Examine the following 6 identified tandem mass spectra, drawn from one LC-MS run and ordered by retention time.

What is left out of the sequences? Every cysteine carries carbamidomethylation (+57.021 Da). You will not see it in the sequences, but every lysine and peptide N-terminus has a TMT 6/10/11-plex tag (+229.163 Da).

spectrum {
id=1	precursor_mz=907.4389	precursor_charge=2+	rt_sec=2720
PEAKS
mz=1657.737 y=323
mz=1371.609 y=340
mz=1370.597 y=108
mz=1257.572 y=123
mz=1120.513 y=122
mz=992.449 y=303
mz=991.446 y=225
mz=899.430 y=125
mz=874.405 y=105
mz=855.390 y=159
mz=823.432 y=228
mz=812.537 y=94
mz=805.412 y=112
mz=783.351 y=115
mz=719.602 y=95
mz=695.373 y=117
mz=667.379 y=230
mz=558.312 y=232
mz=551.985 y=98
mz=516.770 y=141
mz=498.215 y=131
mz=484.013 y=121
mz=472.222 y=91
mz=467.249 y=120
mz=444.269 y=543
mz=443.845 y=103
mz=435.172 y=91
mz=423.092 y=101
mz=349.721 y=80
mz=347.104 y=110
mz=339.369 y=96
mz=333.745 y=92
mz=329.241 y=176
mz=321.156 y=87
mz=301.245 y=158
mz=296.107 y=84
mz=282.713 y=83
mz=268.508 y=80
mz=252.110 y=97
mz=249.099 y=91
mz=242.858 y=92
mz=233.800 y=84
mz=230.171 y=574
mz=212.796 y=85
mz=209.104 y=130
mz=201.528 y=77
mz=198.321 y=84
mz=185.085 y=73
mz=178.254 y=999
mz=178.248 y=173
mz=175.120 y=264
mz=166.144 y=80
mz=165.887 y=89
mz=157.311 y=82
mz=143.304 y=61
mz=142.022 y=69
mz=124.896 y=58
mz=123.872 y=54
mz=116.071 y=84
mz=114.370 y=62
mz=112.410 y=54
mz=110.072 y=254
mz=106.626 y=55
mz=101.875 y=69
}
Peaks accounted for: 175.120 y1; 498.215 y3; 783.351 y6; 991.446 y8; 329.241 b1; 444.269 b2; 558.312 b3; 695.373 b4; 823.432 b5; 321.156 y2-NH3; 301.245 a1; 667.379 a4; 347.104 internal-GEC; 110.072 imm(H); 230.171 intact tag
ID: VDNHQHAVGECYR
Probability correct: 99%
Could also be: none in contention
Chemical formula: C73[13C]4H117N24[15N]O24S
Backbone bonds with an ion: 8 of 12
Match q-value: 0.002
From protein: Valine--tRNA ligase (valS, B8FVG4)
Measured neutral mass: 1812.863 Da

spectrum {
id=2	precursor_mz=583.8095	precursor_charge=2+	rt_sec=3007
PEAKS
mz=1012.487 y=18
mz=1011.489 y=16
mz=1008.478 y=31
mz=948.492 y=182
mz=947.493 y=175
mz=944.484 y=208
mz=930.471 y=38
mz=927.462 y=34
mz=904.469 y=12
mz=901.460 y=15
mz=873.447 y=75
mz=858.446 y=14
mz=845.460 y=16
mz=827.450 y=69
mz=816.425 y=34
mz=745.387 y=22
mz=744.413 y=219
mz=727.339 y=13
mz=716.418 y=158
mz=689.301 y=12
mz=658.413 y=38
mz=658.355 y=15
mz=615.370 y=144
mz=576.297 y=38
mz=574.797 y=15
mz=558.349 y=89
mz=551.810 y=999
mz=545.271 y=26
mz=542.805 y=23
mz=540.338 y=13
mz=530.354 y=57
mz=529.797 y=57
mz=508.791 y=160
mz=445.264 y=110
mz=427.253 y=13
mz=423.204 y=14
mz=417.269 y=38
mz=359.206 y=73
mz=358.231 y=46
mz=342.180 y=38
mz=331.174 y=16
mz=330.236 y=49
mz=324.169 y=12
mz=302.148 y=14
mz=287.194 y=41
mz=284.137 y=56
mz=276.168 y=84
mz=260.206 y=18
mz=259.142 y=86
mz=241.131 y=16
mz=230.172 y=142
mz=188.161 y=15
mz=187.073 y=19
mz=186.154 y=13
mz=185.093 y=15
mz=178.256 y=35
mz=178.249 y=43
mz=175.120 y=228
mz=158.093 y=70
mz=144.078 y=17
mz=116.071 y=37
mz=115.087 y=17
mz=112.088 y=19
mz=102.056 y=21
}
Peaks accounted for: 175.120 y1; 276.168 y2; 423.204 y3; 287.194 b1; 358.231 b2; 445.264 b3; 558.349 b4; 615.370 b5; 744.413 b6; 158.093 y1-NH3; 259.142 y2-NH3; 359.206 y3-CH4SO; 545.271 y5-CH4SO; 658.355 y6-CH4SO; 745.387 y7-CH4SO; 816.425 y8-CH4SO; 427.253 b3-H2O; 540.338 b4-H2O; 827.450 b7-CH4SO; 873.447 b7-H2O; 330.236 a2; 417.269 a3; 530.354 a4; 716.418 a6; 551.810 p-CH4SO 2+; 102.056 imm(E); 112.088 imm(R-NH3); 230.172 intact tag
ID: GASLGEM(ox)TR
Probability correct: 99%
Could also be: none in contention
Chemical formula: C44[13C]4H84N13[15N]O17S
Backbone bonds with an ion: 8 of 8
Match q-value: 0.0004
From protein: Pyruvate phosphate dikinase PEP/pyruvate-binding (Dhaf_1622, B8FPE4)
Measured neutral mass: 1165.604 Da

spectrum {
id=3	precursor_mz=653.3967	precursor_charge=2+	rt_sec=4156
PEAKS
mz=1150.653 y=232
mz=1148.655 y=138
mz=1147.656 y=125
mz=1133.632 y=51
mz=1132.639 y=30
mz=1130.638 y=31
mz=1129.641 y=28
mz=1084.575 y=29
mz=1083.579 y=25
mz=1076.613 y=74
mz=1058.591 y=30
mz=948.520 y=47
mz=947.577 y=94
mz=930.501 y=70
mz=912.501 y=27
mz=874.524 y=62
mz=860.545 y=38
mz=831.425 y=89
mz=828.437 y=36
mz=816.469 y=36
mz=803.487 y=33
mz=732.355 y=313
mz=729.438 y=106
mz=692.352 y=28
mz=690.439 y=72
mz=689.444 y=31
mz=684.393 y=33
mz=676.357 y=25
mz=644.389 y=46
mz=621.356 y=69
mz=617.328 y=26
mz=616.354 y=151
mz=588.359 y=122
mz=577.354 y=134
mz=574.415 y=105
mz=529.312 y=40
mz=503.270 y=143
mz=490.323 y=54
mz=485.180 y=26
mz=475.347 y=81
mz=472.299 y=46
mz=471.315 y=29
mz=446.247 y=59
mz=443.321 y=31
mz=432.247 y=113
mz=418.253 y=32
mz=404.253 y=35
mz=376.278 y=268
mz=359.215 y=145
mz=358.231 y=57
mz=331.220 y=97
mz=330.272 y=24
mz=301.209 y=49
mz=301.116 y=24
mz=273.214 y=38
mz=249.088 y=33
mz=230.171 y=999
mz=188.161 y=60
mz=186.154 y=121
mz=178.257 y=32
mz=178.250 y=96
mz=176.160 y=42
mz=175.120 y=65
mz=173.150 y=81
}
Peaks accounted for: 376.278 y1; 490.323 y2; 577.354 y3; 690.439 y4; 860.545 y6; 947.577 y7; 359.215 b1; 446.247 b2; 503.270 b3; 616.354 b4; 729.438 b5; 816.469 b6; 912.501 b7-H2O; 331.220 a1; 418.253 a2; 588.359 a4; 644.389 p-H2O 2+; 230.171 intact tag
ID: ESGILSNK
Probability correct: 99%
Could also be: none in contention
Chemical formula: C51[13C]8H102N12[15N]2O18
Backbone bonds with an ion: 7 of 7
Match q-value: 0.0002
From protein: Chromosome partition protein Smc (smc, B8FRR8)
Measured neutral mass: 1304.779 Da

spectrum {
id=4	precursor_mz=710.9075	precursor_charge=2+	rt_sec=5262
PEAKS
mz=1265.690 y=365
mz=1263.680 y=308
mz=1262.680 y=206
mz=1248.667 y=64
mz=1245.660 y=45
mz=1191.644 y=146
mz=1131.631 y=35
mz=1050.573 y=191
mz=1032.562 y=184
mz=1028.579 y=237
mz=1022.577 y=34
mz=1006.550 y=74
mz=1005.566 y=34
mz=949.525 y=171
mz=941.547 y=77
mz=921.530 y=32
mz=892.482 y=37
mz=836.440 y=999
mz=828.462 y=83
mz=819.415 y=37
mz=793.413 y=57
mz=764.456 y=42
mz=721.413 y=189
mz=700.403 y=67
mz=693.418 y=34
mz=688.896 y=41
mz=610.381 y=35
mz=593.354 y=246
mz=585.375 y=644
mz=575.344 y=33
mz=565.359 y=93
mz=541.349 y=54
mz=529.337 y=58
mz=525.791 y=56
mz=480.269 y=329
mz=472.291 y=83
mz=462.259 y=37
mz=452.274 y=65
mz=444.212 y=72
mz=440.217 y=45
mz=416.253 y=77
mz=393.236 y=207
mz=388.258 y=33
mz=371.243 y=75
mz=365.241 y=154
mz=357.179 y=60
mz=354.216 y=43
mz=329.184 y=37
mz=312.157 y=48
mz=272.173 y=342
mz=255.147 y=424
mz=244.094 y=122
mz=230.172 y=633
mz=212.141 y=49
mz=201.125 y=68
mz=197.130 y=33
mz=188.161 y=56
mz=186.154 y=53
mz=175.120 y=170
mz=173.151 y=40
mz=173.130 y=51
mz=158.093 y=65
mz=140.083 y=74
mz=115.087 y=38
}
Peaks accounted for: 793.413 y5; 892.482 y6; 1005.566 y7; 416.253 b1; 529.337 b2; 388.258 a1; 230.172 intact tag
ID: WLVGECAK
Probability correct: 90%
Could also be: none in contention
Chemical formula: C59[13C]8H107N13[15N]2O16S
Backbone bonds with an ion: 3 of 7
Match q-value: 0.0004
From protein: Radical SAM domain protein (Dhaf_3861, B8FS89)
Measured neutral mass: 1419.800 Da

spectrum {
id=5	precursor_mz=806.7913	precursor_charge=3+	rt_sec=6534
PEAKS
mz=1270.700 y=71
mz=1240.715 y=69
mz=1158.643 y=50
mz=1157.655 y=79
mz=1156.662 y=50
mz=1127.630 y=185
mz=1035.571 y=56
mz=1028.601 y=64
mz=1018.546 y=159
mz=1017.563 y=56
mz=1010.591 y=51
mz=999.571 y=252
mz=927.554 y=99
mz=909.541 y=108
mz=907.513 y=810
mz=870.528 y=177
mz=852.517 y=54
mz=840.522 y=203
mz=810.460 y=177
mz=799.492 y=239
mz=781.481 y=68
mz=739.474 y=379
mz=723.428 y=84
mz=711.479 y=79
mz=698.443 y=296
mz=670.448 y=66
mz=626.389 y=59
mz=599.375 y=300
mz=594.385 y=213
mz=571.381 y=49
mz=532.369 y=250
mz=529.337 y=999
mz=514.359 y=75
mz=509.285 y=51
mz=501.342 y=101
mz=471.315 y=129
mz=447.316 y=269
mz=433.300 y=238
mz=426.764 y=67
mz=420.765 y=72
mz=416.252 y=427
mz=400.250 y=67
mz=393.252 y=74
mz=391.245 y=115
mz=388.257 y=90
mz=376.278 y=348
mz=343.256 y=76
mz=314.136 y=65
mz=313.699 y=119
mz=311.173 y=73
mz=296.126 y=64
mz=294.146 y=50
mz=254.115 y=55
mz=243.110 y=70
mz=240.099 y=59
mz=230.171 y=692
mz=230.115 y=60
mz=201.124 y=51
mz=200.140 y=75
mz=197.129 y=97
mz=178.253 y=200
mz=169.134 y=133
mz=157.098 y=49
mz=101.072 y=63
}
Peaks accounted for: 376.278 y1; 447.316 y2; 594.385 y3; 723.428 y4; 810.460 y5; 907.513 y6; 1035.571 y7; 416.252 b1; 529.337 b2; 626.389 b3; 739.474 b4; 840.522 b5; 927.554 b6; 1028.601 b7; 1156.662 b8; 1270.700 b9; 1017.563 y7-H2O; 1018.546 y7-NH3; 509.285 y7-H2O 2+; 909.541 b6-H2O; 1010.591 b7-H2O; 388.257 a1; 501.342 a2; 711.479 a4; 230.115 internal-TQ; 243.110 internal-QN; 296.126 internal-PSE-H2O; 314.136 internal-PSE; 101.072 imm(Q); 230.171 intact tag
ID: WIPITSTQNIQPSEFAK
Probability correct: 99%
Could also be: none in contention
Chemical formula: C106[13C]8H178N24[15N]2O31
Backbone bonds with an ion: 16 of 16
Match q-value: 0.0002
From protein: Peptidoglycan glycosyltransferase RodA (rodA, B8FUS9)
Measured neutral mass: 2417.352 Da

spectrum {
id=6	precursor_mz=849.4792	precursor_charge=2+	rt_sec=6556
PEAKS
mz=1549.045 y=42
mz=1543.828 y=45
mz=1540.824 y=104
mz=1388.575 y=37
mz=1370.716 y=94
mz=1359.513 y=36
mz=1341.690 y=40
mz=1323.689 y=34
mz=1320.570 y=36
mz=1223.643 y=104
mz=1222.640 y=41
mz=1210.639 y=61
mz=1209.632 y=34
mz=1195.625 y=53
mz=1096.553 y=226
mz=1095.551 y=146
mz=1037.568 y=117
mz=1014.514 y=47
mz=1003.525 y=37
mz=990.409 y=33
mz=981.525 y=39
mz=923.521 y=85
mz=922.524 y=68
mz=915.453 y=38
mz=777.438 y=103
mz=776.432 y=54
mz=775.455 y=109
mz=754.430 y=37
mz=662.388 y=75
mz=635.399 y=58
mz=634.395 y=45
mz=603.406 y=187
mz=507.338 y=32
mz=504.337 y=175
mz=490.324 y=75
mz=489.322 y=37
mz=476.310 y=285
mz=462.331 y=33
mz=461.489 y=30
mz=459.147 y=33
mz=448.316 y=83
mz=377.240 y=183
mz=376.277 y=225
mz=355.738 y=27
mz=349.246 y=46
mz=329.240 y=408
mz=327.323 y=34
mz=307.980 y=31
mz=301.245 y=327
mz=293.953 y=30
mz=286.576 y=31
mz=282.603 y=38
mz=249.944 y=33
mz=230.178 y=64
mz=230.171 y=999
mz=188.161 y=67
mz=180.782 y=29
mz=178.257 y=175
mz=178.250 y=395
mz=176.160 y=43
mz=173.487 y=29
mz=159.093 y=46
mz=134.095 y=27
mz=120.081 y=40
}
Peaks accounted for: 376.277 y1; 504.337 y2; 603.406 y3; 775.455 y5; 922.524 y6; 1222.640 y8; 329.240 b1; 476.310 b2; 662.388 b3; 776.432 b4; 1095.551 b7; 301.245 a1; 448.316 a2; 634.395 a3; 120.081 imm(F); 159.093 imm(W); 230.171 intact tag
ID: VFWNFGDVQK
Probability correct: 99%
Could also be: none in contention
Chemical formula: C76[13C]8H122N16[15N]2O19
Backbone bonds with an ion: 8 of 9
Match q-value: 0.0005
From protein: Cell shape-determining protein MreC (Dhaf_4350, B8FVF3)
Measured neutral mass: 1696.944 Da

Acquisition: Organism: Desulfitobacterium hafniense DCB-2. Sample conditions: strain: DCB-2; material: cells; extract: OFF-Gel peptide fraction; fraction: 07. Protein digestion was performed with trypsin. Spectra were recorded on Orbitrap Fusion Lumos using HCD fragmentation.